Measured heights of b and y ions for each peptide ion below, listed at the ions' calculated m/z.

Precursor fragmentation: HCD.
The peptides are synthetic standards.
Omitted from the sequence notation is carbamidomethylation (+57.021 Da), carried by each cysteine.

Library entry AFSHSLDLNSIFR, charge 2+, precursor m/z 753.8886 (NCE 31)
175.119, 900 "y1"
219.113, 900 "b2"
306.145, 200 "b3"
322.187, 400 "y2"
435.271, 300 "y3"
443.204, 1300 "b4"
522.303, 600 "y4"
530.236, 1300 "b5"
601.320, 4499 "y10 2+"
636.346, 1500 "y5"
643.320, 400 "b6"
644.836, 3200 "y11 2+"
718.370, 1100 "y12 2+"
749.430, 3300 "y6"
758.347, 700 "b7"
864.457, 3701 "y7"
871.431, 400 "b8"
977.541, 4799 "y8"
985.474, 200 "b9"
1064.573, 9999 "y9"
1072.506, 200 "b10"
1201.632, 1200 "y10"
1288.664, 1300 "y11"

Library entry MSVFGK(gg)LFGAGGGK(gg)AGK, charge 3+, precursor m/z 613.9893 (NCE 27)
147.113, 300 "y1"
204.134, 600 "y2"
219.080, 2500 "b2"
275.171, 700 "y3"
287.669, 200 "y5 2+"
316.180, 400 "y6 2+"
318.148, 1400 "b3"
344.690, 800 "y7 2+"
380.209, 700 "y8 2+"
408.720, 900 "y9 2+"
465.217, 400 "b4"
482.254, 1000 "y10 2+"
512.768, 200 "b8 2+"
517.309, 200 "y4"
522.238, 200 "b5"
538.796, 300 "y11 2+"
574.331, 700 "y5"
576.797, 100 "b10 2+"
631.352, 2199 "y6"
659.865, 1100 "y12 2+"
688.374, 9999 "y7"
759.411, 1800 "y8"
761.910, 8100 "y14 2+"
764.376, 1000 "b6"
811.444, 3100 "y15 2+"
816.432, 5698 "y9"
854.960, 4099 "y16 2+"
877.460, 900 "b7"
963.501, 2800 "y10"
1024.528, 500 "b8"
1076.585, 1300 "y11"
1152.587, 100 "b10"

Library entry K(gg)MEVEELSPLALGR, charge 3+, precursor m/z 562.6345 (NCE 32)
175.119, 400 "y1"
232.140, 400 "y2"
265.176, 100 "y5 2+"
313.703, 4899 "y6 2+"
345.224, 1000 "y3"
357.219, 700 "y7 2+"
374.186, 300 "b2"
416.262, 3798 "y4"
430.695, 400 "b6 2+"
503.228, 700 "b3"
529.346, 2500 "y5"
530.753, 300 "b8 2+"
602.297, 700 "b4"
626.398, 9999 "y6"
713.430, 3501 "y7"
731.339, 1500 "b5"
826.515, 500 "y8"
860.382, 4699 "b6"
955.557, 100 "y9"
973.466, 1200 "b7"
1060.498, 600 "b8"

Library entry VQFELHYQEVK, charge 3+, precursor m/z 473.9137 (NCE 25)
147.113, 700 "y1"
228.134, 1999 "b2"
246.181, 1300 "y2"
375.224, 100 "y3"
402.206, 500 "y6 2+"
458.748, 1300 "y7 2+"
503.282, 300 "y4"
523.269, 600 "y8 2+"
587.780, 100 "b9 2+"
596.803, 9999 "y9 2+"
660.833, 2300 "y10 2+"
666.346, 1100 "y5"
803.405, 900 "y6"
916.489, 600 "y7"
1045.531, 200 "y8"

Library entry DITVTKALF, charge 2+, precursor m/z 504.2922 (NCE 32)
166.086, 6000 "y1"
229.118, 7900 "b2"
279.170, 700 "y2"
330.166, 3200 "b3"
478.302, 3601 "y4"
530.282, 700 "b5"
579.350, 9999 "y5"
678.419, 3200 "y6"
729.414, 2600 "b7"
779.466, 8100 "y7"
842.498, 600 "b8"

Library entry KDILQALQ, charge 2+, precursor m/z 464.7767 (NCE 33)
147.076, 9999 "y1"
244.129, 700 "b2"
260.160, 2800 "y2"
299.682, 500 "b5 2+"
331.198, 200 "y3"
357.213, 1100 "b3"
470.297, 900 "b4"
598.356, 900 "b5"
669.393, 2500 "b6"
782.477, 1100 "b7"

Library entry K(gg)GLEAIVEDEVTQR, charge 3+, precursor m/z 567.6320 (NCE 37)
175.119, 2800 "y1"
300.167, 800 "b2"
303.178, 1700 "y2"
363.711, 200 "b6 2+"
404.225, 7299 "y3"
413.251, 2199 "b3"
503.294, 6098 "y4"
542.293, 1899 "b4"
613.330, 9198 "b5"
632.336, 6201 "y5"
726.414, 9999 "b6"
747.363, 8998 "y6"
825.483, 1600 "b7"
876.406, 8300 "y7"
954.525, 100 "b8"
975.474, 2700 "y8"
1069.552, 200 "b9"
1198.595, 200 "b10"

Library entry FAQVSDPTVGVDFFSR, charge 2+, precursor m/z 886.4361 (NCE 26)
175.119, 100 "y1"
219.113, 700 "b2"
262.151, 300 "y2"
347.171, 5200 "b3"
409.219, 400 "y3"
446.240, 1700 "b4"
533.272, 600 "b5"
556.288, 700 "y4"
562.790, 400 "y10 2+"
648.299, 1600 "b6"
671.315, 1000 "y5"
713.354, 200 "y13 2+"
770.383, 300 "y6"
777.383, 700 "y14 2+"
812.902, 100 "y15 2+"
827.405, 3300 "y7"
846.399, 200 "b8"
926.473, 700 "y8"
945.468, 600 "b9"
1002.489, 100 "b10"
1027.521, 400 "y9"
1101.557, 200 "b11"
1124.573, 9999 "y10"
1239.600, 2700 "y11"
1326.632, 5898 "y12"
1425.701, 2500 "y13"
1553.759, 100 "y14"

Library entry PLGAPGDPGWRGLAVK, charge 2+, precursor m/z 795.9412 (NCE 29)
147.113, 854 "y1"
211.144, 1219 "b2"
246.181, 244 "y2"
268.166, 3049 "b3"
317.218, 244 "y3"
339.203, 4511 "b4"
436.255, 244 "b5"
487.324, 122 "y5"
492.293, 1097 "y9 2+"
608.304, 3537 "b7"
626.844, 2561 "y12 2+"
662.362, 488 "y13 2+"
673.354, 488 "b14 2+"
690.873, 1463 "y14 2+"
722.888, 732 "b15 2+"
747.415, 732 "y15 2+"
983.578, 9999 "y9"
1098.605, 244 "y10"
1155.627, 244 "y11"
1252.680, 5732 "y12"
1274.664, 122 "b13"
1323.717, 244 "y13"
1345.701, 244 "b14"
1380.738, 1341 "y14"
1444.770, 366 "b15"
1493.822, 244 "y15"

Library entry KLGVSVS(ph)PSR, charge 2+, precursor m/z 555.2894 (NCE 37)
175.119, 9999 "y1"
242.186, 2413 "b2"
262.151, 1723 "y2"
299.208, 690 "b3"
359.204, 9999 "y3"
398.276, 1034 "b4"
491.242, 690 "y9 2+"
712.303, 1723 "y6"
868.392, 2759 "y8"
981.477, 1723 "y9"

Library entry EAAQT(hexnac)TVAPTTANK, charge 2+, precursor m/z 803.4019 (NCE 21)
261.156, 100 "y2"
272.124, 100 "b3"
332.193, 100 "y3"
400.183, 400 "b4"
631.341, 1700 "y6"
667.844, 100 "y11 2+"
702.378, 9999 "y7"
801.446, 700 "y8"
902.494, 700 "y9"
1206.621, 100 "y10"